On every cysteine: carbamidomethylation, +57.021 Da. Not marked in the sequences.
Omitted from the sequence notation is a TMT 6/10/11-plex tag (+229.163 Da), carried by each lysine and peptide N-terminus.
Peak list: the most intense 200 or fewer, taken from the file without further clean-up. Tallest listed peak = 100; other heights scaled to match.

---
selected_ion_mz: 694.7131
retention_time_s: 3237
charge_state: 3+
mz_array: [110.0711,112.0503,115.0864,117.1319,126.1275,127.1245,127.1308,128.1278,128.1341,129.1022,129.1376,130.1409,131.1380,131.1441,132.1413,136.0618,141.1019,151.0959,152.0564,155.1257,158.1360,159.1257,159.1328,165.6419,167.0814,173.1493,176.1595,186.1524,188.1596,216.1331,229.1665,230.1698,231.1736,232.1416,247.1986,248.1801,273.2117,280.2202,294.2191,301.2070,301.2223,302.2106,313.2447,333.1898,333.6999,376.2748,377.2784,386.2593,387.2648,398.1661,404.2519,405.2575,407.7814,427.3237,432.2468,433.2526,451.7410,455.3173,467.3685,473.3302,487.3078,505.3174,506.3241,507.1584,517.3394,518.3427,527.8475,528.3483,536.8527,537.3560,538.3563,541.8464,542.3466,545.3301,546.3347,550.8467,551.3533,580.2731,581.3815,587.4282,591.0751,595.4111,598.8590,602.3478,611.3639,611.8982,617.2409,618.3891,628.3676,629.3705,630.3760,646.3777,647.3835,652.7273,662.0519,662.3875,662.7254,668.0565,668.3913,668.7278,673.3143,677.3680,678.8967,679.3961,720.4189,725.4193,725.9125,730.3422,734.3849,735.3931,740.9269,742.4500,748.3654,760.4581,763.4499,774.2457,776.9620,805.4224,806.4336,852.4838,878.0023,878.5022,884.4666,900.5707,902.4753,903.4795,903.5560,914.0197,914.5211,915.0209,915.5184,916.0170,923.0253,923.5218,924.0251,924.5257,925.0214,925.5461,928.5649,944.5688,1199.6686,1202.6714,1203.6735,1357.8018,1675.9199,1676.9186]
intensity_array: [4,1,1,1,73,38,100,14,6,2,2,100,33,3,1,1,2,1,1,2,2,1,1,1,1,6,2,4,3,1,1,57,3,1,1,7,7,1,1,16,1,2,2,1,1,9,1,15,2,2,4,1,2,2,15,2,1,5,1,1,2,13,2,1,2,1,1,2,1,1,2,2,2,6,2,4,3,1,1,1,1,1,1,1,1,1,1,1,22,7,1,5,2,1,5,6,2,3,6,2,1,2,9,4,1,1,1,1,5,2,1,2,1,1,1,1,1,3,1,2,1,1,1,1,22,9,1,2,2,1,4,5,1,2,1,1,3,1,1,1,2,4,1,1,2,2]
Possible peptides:
1. AMLT[+79.9663]PKPAGGDEK (confidence 0.99)
Mods: phosphorylation on T4
Cleavages seen: 10 of 12
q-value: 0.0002
Neutral mass: 2081.117 Da
Stretches of unproven order: P5-K6, G10-D11
Matched peaks: 376.2748: y1; 505.3174: y2; 677.3680: y4; 734.3849: y5; 805.4224: y6; 902.4753: y7; 451.7410: y7^2; 678.8967: y9^2; 301.2070: b1; 432.2468: b2; 545.3301: b3; 487.3078: y2-H2O; 884.4666: y7-H2O; 720.4189: y10-H3PO4^2; 776.9620: y11-H3PO4^2; 628.3676: b4-H3PO4; 725.4193: b5-H3PO4; 541.8464: b6-H3PO4^2; 273.2117: a1; 404.2519: a2; 517.3394: a3; 662.0519: precursor-H3PO4^3; 398.1661: int PAGGD; 427.3237: int PK-CO; 455.3173: int PK; 230.1698: whole tag; 126.1275: reporter ion; 127.1245: reporter ion; 127.1308: reporter ion; 128.1278: reporter ion; 128.1341: reporter ion; 129.1376: reporter ion; 130.1409: reporter ion; 131.1380: reporter ion; 131.1441: reporter ion; 132.1413: reporter ion isotope; 231.1736: whole tag isotope; 302.2106: b1 isotope; 377.2784: y1 isotope; 405.2575: a2 isotope; 433.2526: b2 isotope; 506.3241: y2 isotope; 518.3427: a3 isotope; 542.3466: b6-H3PO4^2 isotope; 546.3347: b3 isotope; 629.3705: b4-H3PO4 isotope; 630.3760: b4-H3PO4 2nd isotope; 662.3875: precursor-H3PO4^3 isotope; 662.7254: precursor-H3PO4^3 2nd isotope; 679.3961: y9^2 isotope; 735.3931: y5 isotope; 903.4795: y7 isotope

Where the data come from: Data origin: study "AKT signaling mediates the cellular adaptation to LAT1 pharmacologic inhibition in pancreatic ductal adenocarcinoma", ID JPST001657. The sample under study is from Homo sapiens. Proteolytic enzyme: trypsin. Instrument: Q Exactive.